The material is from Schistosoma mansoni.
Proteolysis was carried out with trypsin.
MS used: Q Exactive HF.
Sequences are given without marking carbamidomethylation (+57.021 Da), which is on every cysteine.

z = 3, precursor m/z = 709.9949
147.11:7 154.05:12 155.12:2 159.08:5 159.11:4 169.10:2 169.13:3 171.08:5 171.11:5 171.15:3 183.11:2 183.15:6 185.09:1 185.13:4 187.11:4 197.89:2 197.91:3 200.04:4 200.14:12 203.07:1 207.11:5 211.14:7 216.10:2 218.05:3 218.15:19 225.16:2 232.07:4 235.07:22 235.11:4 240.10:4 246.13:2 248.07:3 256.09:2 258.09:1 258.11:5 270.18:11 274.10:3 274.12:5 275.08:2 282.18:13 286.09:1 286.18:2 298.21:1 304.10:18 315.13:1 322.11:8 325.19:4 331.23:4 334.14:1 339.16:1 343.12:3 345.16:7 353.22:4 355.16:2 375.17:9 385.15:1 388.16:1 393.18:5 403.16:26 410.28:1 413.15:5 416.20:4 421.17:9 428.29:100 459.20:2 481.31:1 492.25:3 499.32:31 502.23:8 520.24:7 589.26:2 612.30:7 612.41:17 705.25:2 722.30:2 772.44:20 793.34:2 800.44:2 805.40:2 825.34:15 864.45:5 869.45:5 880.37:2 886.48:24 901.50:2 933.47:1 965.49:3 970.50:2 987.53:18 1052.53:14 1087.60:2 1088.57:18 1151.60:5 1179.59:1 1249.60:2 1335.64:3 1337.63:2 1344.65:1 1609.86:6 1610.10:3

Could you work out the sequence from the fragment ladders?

The precursor, m/z 709.9949 with charge state 3+, has neutral mass 2126.963 Da.

y ladder, read from the C-terminal end, beginning with water plus a proton (19.018):
y1 147.11: +128.09 = K
y2 218.15: +71.04 = A
y3 331.23: +113.08 = L/I
y4 428.29: +97.06 = P
y5 499.32: +71.03 = A
y6 612.41: +113.09 = L/I
y7 772.44: +160.03 = C(+57.02)
y8 886.48: +114.04 = N
y9 987.53: +101.05 = T
y10 1088.57: +101.04 = T
y12 1335.64: +247.07 = a gap (could be C(+57.02) + S, in either order)
Remaining mass between the last y ion and MH+: 792.33 = unidentified residues

For the b series, read from the N-terminus and start from a proton (1.007):
b2 235.07: +234.06 = a gap (could be M(+15.99) + S, in either order)
b3 322.11: +87.04 = S
b4 421.17: +99.06 = V
b5 520.24: +99.07 = V
b7 722.30: +202.06 = a gap (could be A + M, or D + S, in either order)
b8 793.34: +71.04 = A
b9 880.37: +87.03 = S

Joining the ladders at b 880.37 and y 1088.57: 160.04 = C(+57.02)

The steps fix (234.06 Da)SVV(202.06 Da)ASCTTNCLAPLAK, where a mass stands for residues that they leave open. Leu and Ile weigh the same, so both are written L.

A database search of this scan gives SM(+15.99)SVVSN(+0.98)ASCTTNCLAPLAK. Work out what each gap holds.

SM(+15.99) weighs 234.067, for the gap of 234.06.
SN(+0.98) weighs 202.059, for the gap of 202.06.
The whole peptide comes to 2126.965 Da, against 2126.963 measured.

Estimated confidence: confident, 98%
Fragment annotation: 428.29: y4; 499.32: y5; 403.16: b4-H2O; 886.48: y8; 235.07: b2; 772.44: y7; 218.15: y2; 987.53: y9; 304.10: b3-H2O; 1088.57: y10; 612.41: y6; 282.18: LAP internal; 200.14: y2-H2O; 421.17: b4; 322.11: b3; 502.23: b5-H2O; 211.14: PL internal; 345.16: CLA internal; 520.24: b5; 147.11: y1; 183.15: PL-CO internal; 258.11: b3-CH4SO; 171.08: b2-CH4SO; 274.12: CL internal; 159.08: AS internal; 869.45: y8-NH3; 393.18: a4; 331.23: y3; 159.11: SV-CO internal; 187.11: SV internal; 353.22: APLA internal; 185.13: LA internal; 274.10: SN(+0.98)A internal; 1335.64: y12; 492.25: a5; 248.07: SC internal; 589.26: b6-H2O; 970.50: y9-NH3; 256.09: SN(+0.98)A-H2O internal; 286.18: SVV internal; 275.08: NC internal; 216.10: TN internal; 246.13: CL-CO internal; 880.37: b9; 169.10: AP internal; 459.20: NCLA internal; 793.34: b8; 722.30: b7; 334.14: M(+15.99)SV internal; 388.16: NCL internal; 203.07: SN(+0.98) internal; 410.28: y4-H2O